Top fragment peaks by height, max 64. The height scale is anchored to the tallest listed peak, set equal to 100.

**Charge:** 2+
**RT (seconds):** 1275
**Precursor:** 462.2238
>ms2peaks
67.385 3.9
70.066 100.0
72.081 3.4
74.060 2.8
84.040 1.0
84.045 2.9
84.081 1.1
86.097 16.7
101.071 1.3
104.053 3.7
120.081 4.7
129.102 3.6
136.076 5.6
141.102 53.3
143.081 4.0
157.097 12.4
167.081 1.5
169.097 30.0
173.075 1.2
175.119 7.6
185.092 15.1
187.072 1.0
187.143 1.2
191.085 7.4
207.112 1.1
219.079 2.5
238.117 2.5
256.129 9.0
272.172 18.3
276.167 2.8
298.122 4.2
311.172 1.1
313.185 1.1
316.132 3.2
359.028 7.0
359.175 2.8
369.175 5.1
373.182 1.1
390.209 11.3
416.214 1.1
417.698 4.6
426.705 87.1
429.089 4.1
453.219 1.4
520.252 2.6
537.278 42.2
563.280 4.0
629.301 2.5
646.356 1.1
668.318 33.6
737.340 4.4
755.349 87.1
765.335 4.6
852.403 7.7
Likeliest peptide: APSMFNTR
Confidence in the match: near certain
Mods: none | Calculated monoisotopic mass: 922.4331 Da | Intensity explained: 85% | Bonds covered: 7 of 7 | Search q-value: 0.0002 | Measured neutral mass: 922.433 Da | Order not shown by the fragments: none
Peaks accounted for:
  70.066 imm. P
  755.349 y6
  426.705 y7(2+)
  141.102 a2
  537.278 y4
  668.318 y5
  169.097 b2
  185.092 internal PS
  157.097 internal PS-CO
  390.209 y3
  256.129 b3
  852.403 y7
  175.119 y1
  191.085 internal SM-CO
  369.175 y6-H2O(2+)
  120.081 imm. F
  417.698 y7-H2O(2+)
  737.340 y6-H2O
  298.122 internal PSM-H2O
  104.053 imm. M
  316.132 internal PSM
  74.060 imm. T
  276.167 y2
  520.252 y4-NH3
  219.079 internal SM
  238.117 b3-H2O
  167.081 internal PS-H2O
  453.219 precursor-H2O(2+)
  373.182 y3-NH3

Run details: Experimental condition: material: salivary glands (mature females); extract: soluble protein, trypsin digest. Proteins were subjected to digestion with trypsin. The experiment used Q Exactive Plus as its mass spectrometer.